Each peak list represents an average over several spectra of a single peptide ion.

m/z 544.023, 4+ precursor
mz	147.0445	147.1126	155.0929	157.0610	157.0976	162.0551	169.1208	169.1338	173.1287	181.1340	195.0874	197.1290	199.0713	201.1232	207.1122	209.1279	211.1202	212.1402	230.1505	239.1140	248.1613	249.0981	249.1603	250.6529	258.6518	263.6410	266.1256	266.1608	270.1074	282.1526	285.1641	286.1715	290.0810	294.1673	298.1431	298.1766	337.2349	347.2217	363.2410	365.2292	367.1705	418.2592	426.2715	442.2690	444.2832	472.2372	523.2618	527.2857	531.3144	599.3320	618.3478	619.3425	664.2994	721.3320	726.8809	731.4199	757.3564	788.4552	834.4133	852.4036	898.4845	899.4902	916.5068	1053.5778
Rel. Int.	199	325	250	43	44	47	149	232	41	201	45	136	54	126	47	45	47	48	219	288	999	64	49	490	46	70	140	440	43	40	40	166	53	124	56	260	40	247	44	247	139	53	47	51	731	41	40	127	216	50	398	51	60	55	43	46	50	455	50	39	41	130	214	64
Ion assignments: 147.1126 (y1), 169.1338 (int(PV-CO)), 173.1287 (int(VT-CO)), 197.1290 (int(PV)), 201.1232 (int(VT)), 211.1202 (int(TH-CO)), 230.1505 (y2-H2O), 239.1140 (int(TH)), 248.1613 (y2), 249.1603 (y2+i), 266.1256 (int(HQ)), 266.1608 (y5(2+)), 290.0810 (int(C(cam)E)), 298.1431 (b2), 298.1766 (int(PVT)), 347.2217 (y3), 367.1705 (int(THQ)), 426.2715 (y4-H2O), 444.2832 (y4), 527.2857 (y10(2+)), 531.3144 (y5), 618.3478 (y6), 619.3425 (y6+i), 731.4199 (y7), 788.4552 (y8), 898.4845 (y9-H2O), 899.4902 (y9-NH3), 916.5068 (y9), 1053.5778 (y10)
Call: H(ox)K(ox)VYAC(cam)EVTHQGLSSPVTK (98%)
Mods: oxidation on H1, oxidation on K2 and carbamidomethylation on C6; Monoisotopic mass: 2172.0634 Da; Intensity explained: 67%; Bonds covered: 11 of 18; Order not fixed by the main ion series: H1-K2, V3-T9

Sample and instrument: For these spectra the fragmentation method was HCD.